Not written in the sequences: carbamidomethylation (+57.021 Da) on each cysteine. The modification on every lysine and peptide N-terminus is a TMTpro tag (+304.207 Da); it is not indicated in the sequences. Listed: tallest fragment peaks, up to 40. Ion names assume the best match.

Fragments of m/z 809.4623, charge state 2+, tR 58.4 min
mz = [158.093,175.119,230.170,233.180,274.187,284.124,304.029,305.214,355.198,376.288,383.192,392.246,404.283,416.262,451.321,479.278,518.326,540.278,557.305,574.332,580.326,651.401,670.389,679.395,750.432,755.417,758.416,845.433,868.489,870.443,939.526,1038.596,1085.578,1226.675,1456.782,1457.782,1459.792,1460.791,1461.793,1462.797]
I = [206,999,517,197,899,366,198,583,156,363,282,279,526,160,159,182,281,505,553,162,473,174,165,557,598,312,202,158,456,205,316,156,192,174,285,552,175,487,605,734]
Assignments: 175.12: y1+, 274.19: y2+, 557.31: y5+, 670.39: y6+, 868.49: y8+, 939.53: y9+, 1038.60: y10+, 1226.68: y12+, 392.25: b1+, 479.28: b2+, 580.33: b3+, 679.40: b4+, 750.43: b5+, 158.09: y1-NH3+, 540.28: y5-NH3+, 651.40: a4+, 284.12: int PGE, 383.19: int PGEV, 305.21: tag ion
Candidate: SSTVAPTLPGEVR
Reliability: confident
PTMs: only the fixed ones
Formula: C64[13C]7H121N17[15N]2O23
Calculated mass: 1616.9058 Da
Mass error: +2.6 ppm
Cleavages seen: 9 of 12
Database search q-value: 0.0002
Protein match: Ceruloplasmin (Cp, P13635)
Organism: Rattus norvegicus
Order taken from the database: P6-T7, P9-E11

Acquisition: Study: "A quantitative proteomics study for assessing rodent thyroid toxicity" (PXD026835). Sample origin: Rattus norvegicus. Recorded for this sample: strain: Wistar (RjHan:WI), male; material: liver; fraction: 1. Proteins were subjected to digestion with trypsin. The measurements used Q Exactive HF as the mass spectrometer and HCD for fragmentation.